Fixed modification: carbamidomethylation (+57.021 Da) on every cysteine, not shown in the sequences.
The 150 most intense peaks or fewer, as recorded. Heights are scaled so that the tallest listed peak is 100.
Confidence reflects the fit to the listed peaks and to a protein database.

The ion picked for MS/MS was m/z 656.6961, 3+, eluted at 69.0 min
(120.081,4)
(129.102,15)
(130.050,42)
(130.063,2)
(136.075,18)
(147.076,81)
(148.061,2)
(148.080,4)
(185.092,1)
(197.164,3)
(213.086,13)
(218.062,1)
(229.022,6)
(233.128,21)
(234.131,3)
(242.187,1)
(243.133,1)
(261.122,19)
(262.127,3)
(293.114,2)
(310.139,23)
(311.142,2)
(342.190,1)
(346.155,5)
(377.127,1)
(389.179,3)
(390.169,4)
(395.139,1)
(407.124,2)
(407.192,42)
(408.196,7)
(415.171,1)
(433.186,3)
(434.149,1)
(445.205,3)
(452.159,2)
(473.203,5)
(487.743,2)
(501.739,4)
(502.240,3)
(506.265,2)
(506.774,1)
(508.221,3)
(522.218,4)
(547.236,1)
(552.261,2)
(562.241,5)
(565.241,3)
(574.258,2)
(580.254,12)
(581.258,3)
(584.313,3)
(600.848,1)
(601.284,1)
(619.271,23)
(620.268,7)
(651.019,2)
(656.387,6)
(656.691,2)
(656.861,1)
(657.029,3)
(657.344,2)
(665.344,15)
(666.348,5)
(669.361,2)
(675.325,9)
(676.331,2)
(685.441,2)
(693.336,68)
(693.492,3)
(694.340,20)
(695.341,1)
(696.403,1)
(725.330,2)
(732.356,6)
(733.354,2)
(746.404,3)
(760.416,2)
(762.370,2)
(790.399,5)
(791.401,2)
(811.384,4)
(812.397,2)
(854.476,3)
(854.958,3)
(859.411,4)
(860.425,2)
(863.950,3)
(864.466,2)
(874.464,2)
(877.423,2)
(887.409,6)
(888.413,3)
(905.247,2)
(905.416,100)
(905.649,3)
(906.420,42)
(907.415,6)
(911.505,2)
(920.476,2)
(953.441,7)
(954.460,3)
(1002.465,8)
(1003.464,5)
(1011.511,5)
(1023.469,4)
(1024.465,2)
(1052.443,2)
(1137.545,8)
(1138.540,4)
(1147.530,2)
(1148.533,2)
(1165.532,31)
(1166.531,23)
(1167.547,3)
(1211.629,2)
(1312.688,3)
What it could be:
* KIETALTSLHQRISELE, strong
Precursor error: -1.2 ppm; Matched intensity: 8%; Bond coverage: 8 of 16; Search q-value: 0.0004; Protein match: Neuronal pentraxin-1 (NPTX1, Q15818); Neutral mass: 1967.066 Da
What each peak is:
mz,ion
130.050,y1-H2O
148.061,y1
242.187,b2
243.133,y2-H2O
506.265,y8++
651.019,parent-NH3+++
746.404,y6
854.476,b15++
854.958,y15-H2O++
863.950,y15++
874.464,y7
1011.511,y8
1211.629,y10
1312.688,y11
Probably co-isolated: KGCSFLPDPYQ, charge 2, m/z 656.30; its peaks: y1 147.076, y2 310.139, b3 346.155, y3 407.192, b4 433.186, y4 522.218, b5 580.254, y5 619.271, b6 693.336, y6 732.356, b8 905.416, b9 1002.465, b10 1165.532

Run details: The origin of the sample is Homo sapiens. The sample: material: frontal cortex; clinical group: Alzheimer's disease. Digested with Lys-N. Fragment spectra were generated by HCD and measured on Orbitrap Eclipse.